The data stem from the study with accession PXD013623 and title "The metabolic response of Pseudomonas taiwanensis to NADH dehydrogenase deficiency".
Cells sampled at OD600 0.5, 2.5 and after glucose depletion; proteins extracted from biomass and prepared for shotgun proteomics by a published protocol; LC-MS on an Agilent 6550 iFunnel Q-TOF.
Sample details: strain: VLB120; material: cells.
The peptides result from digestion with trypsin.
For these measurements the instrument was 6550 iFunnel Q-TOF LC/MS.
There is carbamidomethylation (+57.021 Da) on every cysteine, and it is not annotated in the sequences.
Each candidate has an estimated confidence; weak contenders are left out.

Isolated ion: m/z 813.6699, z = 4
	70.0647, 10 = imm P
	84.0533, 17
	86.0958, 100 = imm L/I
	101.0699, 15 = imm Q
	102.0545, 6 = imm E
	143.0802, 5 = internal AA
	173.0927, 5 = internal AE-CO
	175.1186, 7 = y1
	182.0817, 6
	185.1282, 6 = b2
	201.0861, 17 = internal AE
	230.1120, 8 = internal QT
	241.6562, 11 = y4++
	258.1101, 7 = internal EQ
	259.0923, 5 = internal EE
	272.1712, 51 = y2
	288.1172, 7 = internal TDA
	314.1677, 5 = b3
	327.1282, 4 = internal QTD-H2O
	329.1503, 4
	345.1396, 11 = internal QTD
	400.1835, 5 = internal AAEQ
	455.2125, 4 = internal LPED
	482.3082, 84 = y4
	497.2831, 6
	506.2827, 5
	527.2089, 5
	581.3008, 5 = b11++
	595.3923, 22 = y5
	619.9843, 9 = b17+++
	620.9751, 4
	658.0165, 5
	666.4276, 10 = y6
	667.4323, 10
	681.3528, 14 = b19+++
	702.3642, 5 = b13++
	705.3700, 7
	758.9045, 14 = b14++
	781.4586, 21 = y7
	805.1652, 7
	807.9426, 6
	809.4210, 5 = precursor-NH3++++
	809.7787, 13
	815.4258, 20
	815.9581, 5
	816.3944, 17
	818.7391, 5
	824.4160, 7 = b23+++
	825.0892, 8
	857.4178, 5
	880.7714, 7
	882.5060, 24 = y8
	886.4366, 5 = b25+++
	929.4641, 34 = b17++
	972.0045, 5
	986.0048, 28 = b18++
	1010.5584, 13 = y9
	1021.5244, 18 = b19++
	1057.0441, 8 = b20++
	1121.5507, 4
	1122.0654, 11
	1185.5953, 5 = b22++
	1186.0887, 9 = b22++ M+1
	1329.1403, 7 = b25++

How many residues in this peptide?
Residues: 30.

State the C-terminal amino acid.
That is arginine (R).

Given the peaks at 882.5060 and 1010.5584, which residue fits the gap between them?
A gap of 128.0524 fits glutamine (Q), residue mass 128.0586.

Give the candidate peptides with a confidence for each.
LAEEEKPGAVHLELPEDIAAEQTDALPIPR (confident)

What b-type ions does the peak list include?
b2, b3, b11, b13, b14, b17, b18, b19, b20, b22, b23 and b25.

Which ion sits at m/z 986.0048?
The ion observed at m/z 986.0048 is b18++. It represents the first 18 residues (LAEEEKPGAVHLELPEDI), charge 2+.

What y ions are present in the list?
y1, y2, y4, y5, y6, y7, y8 and y9.

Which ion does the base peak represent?
m/z: 86.0958 | Ion: imm L/I | Description: the immonium ion of leucine or isoleucine